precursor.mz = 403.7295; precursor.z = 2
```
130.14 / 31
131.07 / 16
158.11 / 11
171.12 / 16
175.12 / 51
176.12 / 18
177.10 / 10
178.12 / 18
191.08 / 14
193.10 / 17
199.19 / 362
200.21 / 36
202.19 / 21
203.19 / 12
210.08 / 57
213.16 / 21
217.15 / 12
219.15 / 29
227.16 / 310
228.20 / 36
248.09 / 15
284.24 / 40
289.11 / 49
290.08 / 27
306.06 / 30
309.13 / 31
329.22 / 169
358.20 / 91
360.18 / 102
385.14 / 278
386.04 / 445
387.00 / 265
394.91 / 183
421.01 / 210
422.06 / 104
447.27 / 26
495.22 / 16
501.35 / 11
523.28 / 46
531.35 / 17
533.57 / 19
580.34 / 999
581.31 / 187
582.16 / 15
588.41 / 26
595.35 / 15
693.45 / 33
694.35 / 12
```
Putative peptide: LLGYGQR
Confidence in the match: firm
Not ruled out: none
Molecular formula: C36H59N11O10; Matched intensity: 52%; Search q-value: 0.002; From protein: Altered inheritance of mitochondria protein 18, mitochondrial (AIM18, P38884); Location: 117-123; Taxon: Saccharomyces cerevisiae; Measured neutral mass: 805.444 Da; Order taken from the database: G5-Q6
Explained peaks:
```
130.14 / 31 (unknown)
131.07 / 16 (unknown)
158.11 / 11 (unknown)
171.12 / 16 (unknown)
175.12 / 51 (y1)
176.12 / 18 (unknown)
177.10 / 10 (unknown)
178.12 / 18 (unknown)
191.08 / 14 (unknown)
193.10 / 17 (unknown)
199.19 / 362 (a2)
200.21 / 36 (unknown)
202.19 / 21 (unknown)
203.19 / 12 (unknown)
210.08 / 57 (unknown)
213.16 / 21 (unknown)
217.15 / 12 (unknown)
219.15 / 29 (unknown)
227.16 / 310 (b2)
228.20 / 36 (unknown)
248.09 / 15 (unknown)
284.24 / 40 (b3)
289.11 / 49 (unknown)
290.08 / 27 (unknown)
306.06 / 30 (unknown)
309.13 / 31 (unknown)
329.22 / 169 (unknown)
358.20 / 91 (unknown)
360.18 / 102 (y3)
385.14 / 278 (unknown)
386.04 / 445 (unknown)
387.00 / 265 (unknown)
394.91 / 183 (precursor-H2O++)
421.01 / 210 (unknown)
422.06 / 104 (unknown)
447.27 / 26 (b4)
495.22 / 16 (unknown)
501.35 / 11 (unknown)
523.28 / 46 (y4)
531.35 / 17 (unknown)
533.57 / 19 (unknown)
580.34 / 999 (y5)
581.31 / 187 (y5 iso1)
582.16 / 15 (unknown)
588.41 / 26 (unknown)
595.35 / 15 (unknown)
693.45 / 33 (y6)
694.35 / 12 (y6 iso1)
```

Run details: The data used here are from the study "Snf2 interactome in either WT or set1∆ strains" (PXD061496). Sample organism: Saccharomyces cerevisiae. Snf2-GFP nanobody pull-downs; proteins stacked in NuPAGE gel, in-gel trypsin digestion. Conditions of this sample: material: Snf2-GFP affinity purification; extract: GFP nanobody pull-down, in-gel trypsin digest. Digestion protease: trypsin. The instrument used was Orbitrap Fusion. Fragments were measured at unit resolution, so match them within 0.5 m/z.